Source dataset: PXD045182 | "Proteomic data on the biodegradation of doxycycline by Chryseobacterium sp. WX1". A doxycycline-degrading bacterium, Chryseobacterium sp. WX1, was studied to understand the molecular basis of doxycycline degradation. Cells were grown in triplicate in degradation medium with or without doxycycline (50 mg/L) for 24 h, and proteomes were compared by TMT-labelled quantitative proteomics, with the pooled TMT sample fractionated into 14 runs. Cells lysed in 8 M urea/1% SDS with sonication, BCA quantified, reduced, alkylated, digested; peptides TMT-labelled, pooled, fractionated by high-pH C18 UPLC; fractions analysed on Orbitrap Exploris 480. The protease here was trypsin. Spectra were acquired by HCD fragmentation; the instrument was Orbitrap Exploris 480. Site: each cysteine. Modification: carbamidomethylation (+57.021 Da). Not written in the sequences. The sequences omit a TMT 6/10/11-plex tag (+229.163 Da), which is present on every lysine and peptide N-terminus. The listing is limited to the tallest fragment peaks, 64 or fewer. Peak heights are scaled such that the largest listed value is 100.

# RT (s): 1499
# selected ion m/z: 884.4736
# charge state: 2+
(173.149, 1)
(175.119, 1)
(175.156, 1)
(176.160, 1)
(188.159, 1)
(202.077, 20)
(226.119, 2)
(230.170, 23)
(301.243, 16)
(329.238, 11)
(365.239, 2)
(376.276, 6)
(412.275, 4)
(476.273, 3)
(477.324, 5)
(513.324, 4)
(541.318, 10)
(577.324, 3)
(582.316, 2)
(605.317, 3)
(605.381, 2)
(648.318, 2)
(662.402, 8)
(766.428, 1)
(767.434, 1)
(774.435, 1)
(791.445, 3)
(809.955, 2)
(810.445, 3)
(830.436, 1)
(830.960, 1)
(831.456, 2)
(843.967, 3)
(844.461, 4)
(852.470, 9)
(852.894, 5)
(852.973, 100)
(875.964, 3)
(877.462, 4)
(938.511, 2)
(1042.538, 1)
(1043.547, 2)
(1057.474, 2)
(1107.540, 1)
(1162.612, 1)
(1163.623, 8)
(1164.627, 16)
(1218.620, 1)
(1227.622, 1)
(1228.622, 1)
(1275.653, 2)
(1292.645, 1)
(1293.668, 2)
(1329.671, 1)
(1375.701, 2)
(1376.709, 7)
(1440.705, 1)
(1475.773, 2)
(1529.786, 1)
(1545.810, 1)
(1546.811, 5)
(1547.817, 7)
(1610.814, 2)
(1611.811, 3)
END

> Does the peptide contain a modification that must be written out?
Yes, record oxidation on M2.

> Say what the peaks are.
230.170 -> intact tag | 301.243 -> a1 | 329.238 -> b1 | 376.276 -> y1 | 412.275 -> b2-CH4SO | 476.273 -> b2 | 477.324 -> y2 | 541.318 -> b3-CH4SO | 577.324 -> a3 | 582.316 -> y8(2+) | 605.317 -> b3 | 605.381 -> y3 | 662.402 -> y4 | 766.428 -> b5-CH4SO | 791.445 -> y5 | 852.470 -> precursor-CH4SO(2+) | 875.964 -> precursor-NH3(2+) | 938.511 -> y6 | 1042.538 -> b7-CH4SO | 1163.623 -> y8 | 1227.622 -> b9-CH4SO | 1228.622 -> b9-CH4SO M+1 | 1375.701 -> y10-CH4SO

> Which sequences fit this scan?
VM(ox)EPQFEGQTK
How sure: very strong, 99%
Not ruled out: none close

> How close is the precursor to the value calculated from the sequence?
Expected m/z 884.4712; deviation +2.7 ppm.